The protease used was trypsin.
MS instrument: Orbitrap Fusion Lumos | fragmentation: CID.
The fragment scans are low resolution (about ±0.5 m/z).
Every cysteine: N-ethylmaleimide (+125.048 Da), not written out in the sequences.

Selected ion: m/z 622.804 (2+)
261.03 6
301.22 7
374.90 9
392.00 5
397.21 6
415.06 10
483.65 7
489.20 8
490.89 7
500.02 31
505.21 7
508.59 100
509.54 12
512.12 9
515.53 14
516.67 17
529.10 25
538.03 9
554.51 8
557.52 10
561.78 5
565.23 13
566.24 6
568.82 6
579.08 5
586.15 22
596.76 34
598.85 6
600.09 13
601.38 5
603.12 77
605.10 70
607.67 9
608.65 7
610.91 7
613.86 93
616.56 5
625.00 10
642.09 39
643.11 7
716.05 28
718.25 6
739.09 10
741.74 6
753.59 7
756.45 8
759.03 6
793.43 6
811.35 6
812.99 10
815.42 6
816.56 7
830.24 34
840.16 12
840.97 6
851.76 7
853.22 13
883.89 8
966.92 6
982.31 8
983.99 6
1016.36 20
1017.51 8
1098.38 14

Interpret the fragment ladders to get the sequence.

The uncharged mass of the precursor at m/z 622.804 (2+) is 1243.593 Da.

y ladder as read from the C-terminus, with water plus a proton (19.018) as the base:
y2 261.03: +242.01 = a gap that may be E + L/I, or K/Q + N (this step gives no order)
y? 489.20: +228.17 = an unassigned stretch
y? 603.12: +113.92 = N
y? 830.24: +227.12 = a gap that may be A + R, or K/Q + V, or L/I + N (this step gives no order)
y? 1016.36: +186.12 = W
Interval from the last y ion to the full peptide (MH+): 228.24 = an unassigned stretch

b fragments, read from the N-terminus, starting with one proton (1.007):
b? 415.06: +414.05 = a gap that may be C(+125.05) + W (this step gives no order)
b? 529.10: +114.04 = N
b? 642.09: +112.99 = L/I
b? 1098.38: +456.29 = perhaps C(+125.05) + C(+125.05)
Mass difference, last b ion to MH+ minus H2O: 128.21 = K/Q

b 1098.38 plus y 261.03 differs from the neutral mass plus two protons by 113.80 = N

Sequence with mass gaps: [228.24 Da]WNLN[228.17 Da]N(K/Q). L = Leu or Ile.

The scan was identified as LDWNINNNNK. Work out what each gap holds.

LD weighs 228.111, for the gap of 228.24.
NN weighs 228.086, for the gap of 228.17.
Calculated mass 1243.595 Da; observed 1243.593 Da.

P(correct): 0.99
Peak labels:
- 508.59: y8++
- 613.86: precursor-H2O++
- 603.12: y5
- 642.09: b5
- 830.24: y7
- 529.10: b4
- 586.15: y5-NH3
- 1016.36: y8
- 1098.38: b9
- 853.22: b7-NH3
- 415.06: b3
- 512.12: b4-NH3
- 489.20: y4
- 1017.51: y8 13C
- 643.11: b5 13C
- 261.03: y2